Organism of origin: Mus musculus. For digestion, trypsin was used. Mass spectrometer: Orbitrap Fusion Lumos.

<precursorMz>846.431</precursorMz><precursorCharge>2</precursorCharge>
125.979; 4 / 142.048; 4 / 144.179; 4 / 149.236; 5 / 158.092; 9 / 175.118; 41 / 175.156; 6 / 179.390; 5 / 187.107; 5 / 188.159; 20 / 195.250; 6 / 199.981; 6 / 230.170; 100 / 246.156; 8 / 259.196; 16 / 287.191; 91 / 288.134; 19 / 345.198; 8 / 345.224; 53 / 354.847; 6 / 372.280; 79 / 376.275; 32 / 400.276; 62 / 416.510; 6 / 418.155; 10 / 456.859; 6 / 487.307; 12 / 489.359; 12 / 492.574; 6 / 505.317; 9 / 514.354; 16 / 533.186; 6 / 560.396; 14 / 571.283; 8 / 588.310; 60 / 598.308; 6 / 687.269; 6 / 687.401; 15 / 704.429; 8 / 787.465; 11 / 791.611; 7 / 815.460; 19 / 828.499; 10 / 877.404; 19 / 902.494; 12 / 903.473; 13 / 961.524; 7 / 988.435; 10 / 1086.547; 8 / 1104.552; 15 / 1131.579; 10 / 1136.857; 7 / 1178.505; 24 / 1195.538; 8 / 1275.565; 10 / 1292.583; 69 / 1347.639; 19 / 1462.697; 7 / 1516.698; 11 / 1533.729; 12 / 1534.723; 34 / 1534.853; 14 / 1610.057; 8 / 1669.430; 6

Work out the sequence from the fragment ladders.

Precursor: m/z 846.431; charge: 2+; neutral mass: 1690.847 Da.

y ions, from the C-terminus, starting at water plus a proton (19.018):
y1 175.118: +156.100 = R
y2 246.156: +71.038 = A
y3 345.224: +99.068 = V
y5 588.310: +243.086 = a gap (could be D + Q, or E + N, or G + W, in either order)
y? 877.404: +289.094 = a gap, left open
y? 1195.538: +318.134 = a gap, left open
y? 1292.583: +97.045 = P
Delta (MH+ - last y): 399.27 = a gap (could be A + V, or G + L/I, after taking off the terminal +229.16, in either order)

b ladder (N-terminus first), start = proton (1.007):
b1 287.191: +286.184 = G with the terminal +229.16
b2 400.276: +113.085 = L/I
b4 687.401: +287.125 = a gap (could be M + R, or T + W, in either order)
b5 815.460: +128.059 = Q
b6 902.494: +87.034 = S
b8 1104.552: +202.058 = a gap (could be A + M, or D + S, in either order)
b10 1347.639: +243.087 = a gap (could be D + Q, or E + N, or G + W, in either order)
Last b -> MH+ - H2O (whole peptide): 326.21 = a gap, left open

b 687.401 plus y 1195.538 differs from the neutral mass plus two protons by 190.08 = W(+3.99)

From these steps alone: [TMT6plex]-GLPW[Trp->Kynurenin]QS<gap 202.058><gap 243.087>VAR. Each L may be isoleucine.

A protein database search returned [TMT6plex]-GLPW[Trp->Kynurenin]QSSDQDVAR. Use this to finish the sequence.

202.058: SD, 202.059 by calculation
243.087: QD, 243.086 by calculation
Total: 1690.848 Da calculated, 1690.847 Da from the precursor.

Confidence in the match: 90%
Peak labels:
- 158.09: y1-NH3+
- 175.12: y1+
- 230.17: whole tag
- 246.16: y2+
- 259.20: a1+
- 287.19: b1+
- 288.13: internal PW[Trp->Kynurenin]
- 345.22: y3+
- 372.28: a2+
- 400.28: b2+
- 418.16: internal QSSD
- 571.28: y5-NH3+
- 588.31: y5+
- 687.40: b4+
- 787.47: a5+
- 815.46: b5+
- 877.40: y8+
- 902.49: b6+
- 988.44: y9-NH3+
- 1086.55: b8-H2O+
- 1104.55: b8+
- 1178.51: y10-NH3+
- 1195.54: y10+
- 1275.57: y11-NH3+
- 1292.58: y11+
- 1347.64: b10+